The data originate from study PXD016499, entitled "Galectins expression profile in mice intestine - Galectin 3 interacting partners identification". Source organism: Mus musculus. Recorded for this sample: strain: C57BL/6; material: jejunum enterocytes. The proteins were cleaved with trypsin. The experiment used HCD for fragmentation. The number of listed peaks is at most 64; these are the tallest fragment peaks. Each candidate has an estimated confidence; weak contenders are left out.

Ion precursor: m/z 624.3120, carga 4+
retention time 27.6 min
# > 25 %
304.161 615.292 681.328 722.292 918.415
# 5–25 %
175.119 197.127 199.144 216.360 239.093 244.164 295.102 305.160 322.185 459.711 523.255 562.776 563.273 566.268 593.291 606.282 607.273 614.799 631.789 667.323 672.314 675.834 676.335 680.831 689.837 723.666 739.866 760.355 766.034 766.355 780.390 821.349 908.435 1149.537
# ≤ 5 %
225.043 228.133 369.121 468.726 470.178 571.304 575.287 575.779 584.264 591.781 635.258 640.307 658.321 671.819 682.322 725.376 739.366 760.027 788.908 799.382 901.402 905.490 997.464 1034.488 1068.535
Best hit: VVQTDETARKPDHVPVSSEDER, probability 90%
Elemental formula: C103H168N32O40
Calculated monoisotopic mass: 2493.2096 Da
Bond coverage: 8 of 21
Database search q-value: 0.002
Taxon: Mus musculus
Neutral mass: 2493.219 Da
Order not shown by the fragments: Q3-E6, T7-H13, P15-V16, S18-D20
Peak assignments: 918.415 [y8]; 304.161 [y2]; 722.292 [y6]; 459.711 [y8^2]; 175.119 [y1]; 199.144 [b2]; 766.034 [y20^3]; 780.390 [b14-NH3^2]; 672.314 [b6]; 197.127 [int(VP)]; 739.866 [b13^2 iso1]; 739.366 [b13^2]; 788.908 [b14^2]; 228.133 [int(VQ)]; 635.258 [y5]; 901.402 [y8-NH3]